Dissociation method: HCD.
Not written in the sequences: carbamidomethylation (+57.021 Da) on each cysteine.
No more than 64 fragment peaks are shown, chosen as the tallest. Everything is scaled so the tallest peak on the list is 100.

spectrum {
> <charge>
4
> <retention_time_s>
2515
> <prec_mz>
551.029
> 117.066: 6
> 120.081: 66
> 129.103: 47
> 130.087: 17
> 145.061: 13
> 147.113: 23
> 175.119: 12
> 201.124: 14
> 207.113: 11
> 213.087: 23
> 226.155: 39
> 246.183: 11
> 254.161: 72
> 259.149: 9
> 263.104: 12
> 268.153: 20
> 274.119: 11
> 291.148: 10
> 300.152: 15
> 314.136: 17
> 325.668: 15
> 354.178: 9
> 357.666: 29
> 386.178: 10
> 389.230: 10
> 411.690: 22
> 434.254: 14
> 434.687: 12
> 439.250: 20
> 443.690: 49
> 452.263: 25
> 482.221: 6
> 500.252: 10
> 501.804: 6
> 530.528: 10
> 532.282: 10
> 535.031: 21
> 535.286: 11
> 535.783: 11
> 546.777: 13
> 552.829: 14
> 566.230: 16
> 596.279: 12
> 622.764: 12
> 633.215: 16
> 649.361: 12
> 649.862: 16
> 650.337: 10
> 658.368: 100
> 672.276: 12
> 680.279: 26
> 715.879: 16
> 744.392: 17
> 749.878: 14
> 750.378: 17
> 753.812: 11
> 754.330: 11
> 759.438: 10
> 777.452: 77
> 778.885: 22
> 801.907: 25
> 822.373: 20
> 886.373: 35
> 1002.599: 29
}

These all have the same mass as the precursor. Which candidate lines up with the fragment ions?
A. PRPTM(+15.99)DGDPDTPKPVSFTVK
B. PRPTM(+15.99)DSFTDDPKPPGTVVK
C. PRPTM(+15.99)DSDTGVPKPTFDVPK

Candidate A.

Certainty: very strong, 99%
Peaks accounted for: y12^2+ (658.368); y7 (777.452); b2 (254.161); imm F (120.081); b8^2+ (443.690); y1-18 (129.103); int PK (226.155); b8 (886.373); b6^2+ (357.666); y9 (1002.599); y15^2+ (801.907); b4 (452.263); y1 (147.113); int DP (213.087); precursor-64^4+ (535.031); b8-64 (822.373); y12^3+ (439.250); y1-17 (130.087); y14^2+ (744.392); int PDT (314.136); y13^2+ (715.879); y12-18^2+ 13C (649.862); b5^2+ (300.152); b4-18 (434.254); int TV (201.124); precursor-17^4+ (546.777); y12-18^2+ (649.361); b8-18^2+ (434.687); y2 (246.183); precursor-64^4+ 13C (535.286); b7^2+ (386.178); y7-18 (759.438); b5-18^2+ (291.148); y7^2+ (389.230); y9^2+ (501.804)